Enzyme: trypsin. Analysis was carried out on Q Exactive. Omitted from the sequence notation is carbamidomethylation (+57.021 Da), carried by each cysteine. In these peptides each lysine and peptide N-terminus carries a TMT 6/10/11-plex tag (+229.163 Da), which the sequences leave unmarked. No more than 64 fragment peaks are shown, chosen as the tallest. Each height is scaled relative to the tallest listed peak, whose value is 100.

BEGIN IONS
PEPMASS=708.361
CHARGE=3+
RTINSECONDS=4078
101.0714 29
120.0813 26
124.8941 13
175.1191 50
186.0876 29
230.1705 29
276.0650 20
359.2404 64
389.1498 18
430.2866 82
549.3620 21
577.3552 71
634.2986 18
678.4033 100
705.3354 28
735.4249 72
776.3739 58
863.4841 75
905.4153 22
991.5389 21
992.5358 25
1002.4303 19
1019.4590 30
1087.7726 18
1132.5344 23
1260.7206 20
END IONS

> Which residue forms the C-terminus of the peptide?
It is arginine (R).

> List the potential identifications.
  LSFTGQQINEAACDLAR (0.99)

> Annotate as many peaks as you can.
imm. Q 101.0714
imm. F 120.0813
y1 175.1191
internal GQ 186.0876
tag ion 230.1705
internal CD 276.0650
y3 359.2404
internal CDL 389.1498
b2 430.2866
a3 549.3620
b3 577.3552
y5 634.2986
b4 678.4033
y6 705.3354
b5 735.4249
y7 776.3739
b6 863.4841
y8 905.4153
b7 991.5389
b7 13C 992.5358
y9-NH3 1002.4303
y9 1019.4590
y10 1132.5344

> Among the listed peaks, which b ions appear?
b2, b3, b4, b5, b6 and b7.

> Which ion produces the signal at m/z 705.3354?
Peak m/z 705.3354 -> y6: the last 6 residues (ACDLAR), charge 1+.